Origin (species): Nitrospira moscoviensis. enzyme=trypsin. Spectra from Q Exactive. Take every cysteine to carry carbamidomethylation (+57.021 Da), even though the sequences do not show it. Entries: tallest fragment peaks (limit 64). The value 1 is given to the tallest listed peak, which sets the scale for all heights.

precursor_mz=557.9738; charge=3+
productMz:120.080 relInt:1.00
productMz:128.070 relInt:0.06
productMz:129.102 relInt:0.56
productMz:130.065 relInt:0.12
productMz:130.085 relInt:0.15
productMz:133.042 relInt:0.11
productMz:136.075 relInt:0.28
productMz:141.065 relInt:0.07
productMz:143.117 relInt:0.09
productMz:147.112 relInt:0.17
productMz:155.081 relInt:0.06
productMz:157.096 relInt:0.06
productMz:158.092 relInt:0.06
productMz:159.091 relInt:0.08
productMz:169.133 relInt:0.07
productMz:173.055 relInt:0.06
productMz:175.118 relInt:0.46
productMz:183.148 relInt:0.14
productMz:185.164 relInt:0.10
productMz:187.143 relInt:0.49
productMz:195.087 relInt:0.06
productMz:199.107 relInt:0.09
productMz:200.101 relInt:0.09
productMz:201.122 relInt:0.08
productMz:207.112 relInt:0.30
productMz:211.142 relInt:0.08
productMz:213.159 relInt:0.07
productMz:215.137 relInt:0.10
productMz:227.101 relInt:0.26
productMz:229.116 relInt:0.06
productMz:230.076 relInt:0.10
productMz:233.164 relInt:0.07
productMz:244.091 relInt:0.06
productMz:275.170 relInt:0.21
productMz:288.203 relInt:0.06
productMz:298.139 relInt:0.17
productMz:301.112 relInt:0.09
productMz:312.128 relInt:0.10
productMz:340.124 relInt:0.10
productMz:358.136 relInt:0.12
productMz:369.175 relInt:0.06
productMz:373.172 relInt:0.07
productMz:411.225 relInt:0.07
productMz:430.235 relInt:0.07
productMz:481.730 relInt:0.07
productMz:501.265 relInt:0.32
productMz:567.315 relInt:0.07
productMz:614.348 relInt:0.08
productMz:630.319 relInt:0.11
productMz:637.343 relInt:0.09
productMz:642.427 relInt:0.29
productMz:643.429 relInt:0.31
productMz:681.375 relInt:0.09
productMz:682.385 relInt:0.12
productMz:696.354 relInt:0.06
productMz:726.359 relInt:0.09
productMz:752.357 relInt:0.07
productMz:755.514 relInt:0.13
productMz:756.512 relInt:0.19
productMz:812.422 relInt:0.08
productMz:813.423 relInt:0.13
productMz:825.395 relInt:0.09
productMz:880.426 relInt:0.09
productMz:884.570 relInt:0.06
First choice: LKPEALCFVLPEAGK (probable)
Theoretical neutral mass: 1670.9066 Da
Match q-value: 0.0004
Protein: Csm6 6H domain-containing protein (NITMOv2_4618, A0A0K2GJ71)
Location: 28-42
Organism: Nitrospira moscoviensis
Fragment ions:
* 147.112 = y1 +K
* 275.170 = y3 +AG
* 501.265 = y5 +PE
* 614.348 = y6 +L
* 812.422 = b7
* 129.102 = y1-H2O
* 130.085 = y1-NH3
* 298.139 = internal-PEA
* 411.225 = internal-PEAL
* 120.080 = Imm-F
* 133.042 = Imm-C(cam)